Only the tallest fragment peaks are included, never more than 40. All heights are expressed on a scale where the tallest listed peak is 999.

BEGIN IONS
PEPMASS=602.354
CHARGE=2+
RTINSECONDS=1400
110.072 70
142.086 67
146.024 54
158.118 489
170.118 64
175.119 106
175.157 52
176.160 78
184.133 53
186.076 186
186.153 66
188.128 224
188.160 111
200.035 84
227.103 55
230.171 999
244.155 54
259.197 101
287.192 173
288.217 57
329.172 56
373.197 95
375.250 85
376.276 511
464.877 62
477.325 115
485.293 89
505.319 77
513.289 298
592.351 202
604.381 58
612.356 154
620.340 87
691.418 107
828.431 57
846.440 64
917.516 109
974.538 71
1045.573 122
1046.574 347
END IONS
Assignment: [+229.1629]-GPEVSEK[+229.1629]
How sure: almost certain, 98%
Mods: a TMT 6/10/11-plex tag on the N-terminus and a TMT 6/10/11-plex tag on K7 | Molecular formula: C47[13C]8H92N10[15N]2O17 | Calculated mass: 1202.6912 Da | Bonds covered: 5 of 6 | From protein: Titin (Ttn, A2ASS6) | Protein positions: 11377-11383 | Organism: Mus musculus | Precursor neutral mass: 1202.693 Da | Order not shown by the fragments: P2-E3
Identified fragments: 230.171 = cleaved tag; 376.276 = y1+; 513.289 = b3+; 592.351 = y3+; 287.192 = b1+; 612.356 = b4+; 917.516 = y6+; 691.418 = y4+; 259.197 = a1+; 485.293 = a3+; 505.319 = y2+; 828.431 = b6+

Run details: Species of origin: Mus musculus. The sample: strain: C57BL/6 background; material: tibialis anterior muscle; health: mixed: healthy and Duchenne muscular dystrophy models; time: 16 weeks of age; multiplexed genotypes: wild type, mdx, mdx52 (3 mice each); fraction: IEF fraction 51. Digestion was done with trypsin. MS2 spectra: HCD, acquired on Q Exactive.